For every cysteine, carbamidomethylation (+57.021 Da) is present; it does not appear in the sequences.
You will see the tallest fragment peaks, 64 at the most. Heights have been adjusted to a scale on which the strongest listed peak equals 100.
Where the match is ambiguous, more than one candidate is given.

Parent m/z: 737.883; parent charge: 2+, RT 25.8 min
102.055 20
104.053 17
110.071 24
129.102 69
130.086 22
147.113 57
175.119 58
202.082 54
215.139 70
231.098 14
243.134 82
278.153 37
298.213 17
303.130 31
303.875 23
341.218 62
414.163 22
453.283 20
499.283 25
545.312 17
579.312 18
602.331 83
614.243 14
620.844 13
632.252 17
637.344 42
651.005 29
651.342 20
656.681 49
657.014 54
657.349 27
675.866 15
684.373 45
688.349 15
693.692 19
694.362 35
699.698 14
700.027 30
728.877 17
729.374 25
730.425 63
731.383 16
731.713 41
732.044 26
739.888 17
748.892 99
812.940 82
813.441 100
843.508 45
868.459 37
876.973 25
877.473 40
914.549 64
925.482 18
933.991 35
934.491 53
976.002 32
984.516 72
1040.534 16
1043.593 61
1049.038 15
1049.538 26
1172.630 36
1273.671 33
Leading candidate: SNTEEALKGGPLMK
Reliability: 99%
PTMs: none; Monoisotopic mass: 1473.7497 Da; Backbone bonds with an ion: 11 of 13; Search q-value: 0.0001; Precursor neutral mass: 1473.751 Da; Order taken from the database: G10-L12
Peak labels:
102.055 20 imm. E
104.053 17 imm. M
110.071 24 n/a
129.102 69 y1-H2O
130.086 22 y1-NH3
147.113 57 y1
175.119 58 n/a
202.082 54 b2
215.139 70 n/a
231.098 14 n/a
243.134 82 n/a
278.153 37 y2
298.213 17 n/a
303.130 31 b3
303.875 23 n/a
341.218 62 n/a
414.163 22 b4-H2O
453.283 20 n/a
499.283 25 n/a
545.312 17 y5
579.312 18 n/a
602.331 83 y6
614.243 14 b6-H2O
620.844 13 n/a
632.252 17 b6
637.344 42 y12^2
651.005 29 n/a
651.342 20 n/a
656.681 49 n/a
657.014 54 n/a
657.349 27 n/a
675.866 15 n/a
684.373 45 n/a
688.349 15 n/a
693.692 19 n/a
694.362 35 y13^2
699.698 14 n/a
700.027 30 n/a
728.877 17 parent-H2O^2
729.374 25 parent-NH3^2
730.425 63 y7
731.383 16 n/a
731.713 41 n/a
732.044 26 n/a
739.888 17 n/a
748.892 99 n/a
812.940 82 n/a
813.441 100 n/a
843.508 45 y8
868.459 37 n/a
876.973 25 n/a
877.473 40 n/a
914.549 64 y9
925.482 18 n/a
933.991 35 n/a
934.491 53 n/a
976.002 32 n/a
984.516 72 n/a
1040.534 16 n/a
1043.593 61 y10
1049.038 15 n/a
1049.538 26 n/a
1172.630 36 y11
1273.671 33 y12

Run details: Sample species: Homo sapiens. Enzymatic digestion was performed using trypsin. Instrument: Q Exactive; fragmentation: HCD.